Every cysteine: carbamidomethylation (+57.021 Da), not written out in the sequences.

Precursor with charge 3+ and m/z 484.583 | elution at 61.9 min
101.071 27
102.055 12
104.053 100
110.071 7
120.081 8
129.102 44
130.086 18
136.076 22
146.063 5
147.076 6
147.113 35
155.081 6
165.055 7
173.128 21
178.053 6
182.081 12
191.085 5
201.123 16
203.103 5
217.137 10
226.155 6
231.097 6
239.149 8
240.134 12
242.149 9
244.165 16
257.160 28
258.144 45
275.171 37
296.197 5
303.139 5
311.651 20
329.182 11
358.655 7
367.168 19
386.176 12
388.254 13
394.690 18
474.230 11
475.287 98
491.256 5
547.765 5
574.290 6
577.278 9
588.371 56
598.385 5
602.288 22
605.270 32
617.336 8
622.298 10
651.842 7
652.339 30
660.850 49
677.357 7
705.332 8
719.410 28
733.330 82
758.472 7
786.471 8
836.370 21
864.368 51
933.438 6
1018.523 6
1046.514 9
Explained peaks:
147.113 y1
275.171 y2
388.254 y3
475.287 y4
588.371 y5
719.410 y6
617.336 y10^2+
660.850 y11^2+
605.270 b5
303.139 b5^2+
733.330 b6
367.168 b6^2+
864.368 b7
129.102 y1-18
130.086 y1-17
257.160 y2-18
258.144 y2-17
651.842 y11-18^2+
652.339 y11-17^2+
358.655 b6-17^2+
191.085 a2
577.278 a5
705.332 a6
836.370 a7
173.128 internal IS-28
201.123 internal IS
203.103 internal TE-28
231.097 internal TE
242.149 internal IQ
329.182 internal SIQ
474.230 internal SRTE
101.071 immonium Q
102.055 immonium E
104.053 immonium M
Shortlist:
* MSRTEQMISIQK, near certain
Modifications: none; Intensity explained: 77%; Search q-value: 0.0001; Protein match: Ephexin-1 (NGEF, Q8N5V2); Residues: 461-472; Taxon: Homo sapiens

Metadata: Sampled organism(s): Homo sapiens. Recorded for this sample: material: brain; extract: sarkosyl-insoluble fraction; method: label-free LC-MS/MS, Q Exactive Plus. Digestion was done with trypsin. Fragmentation was carried out by HCD.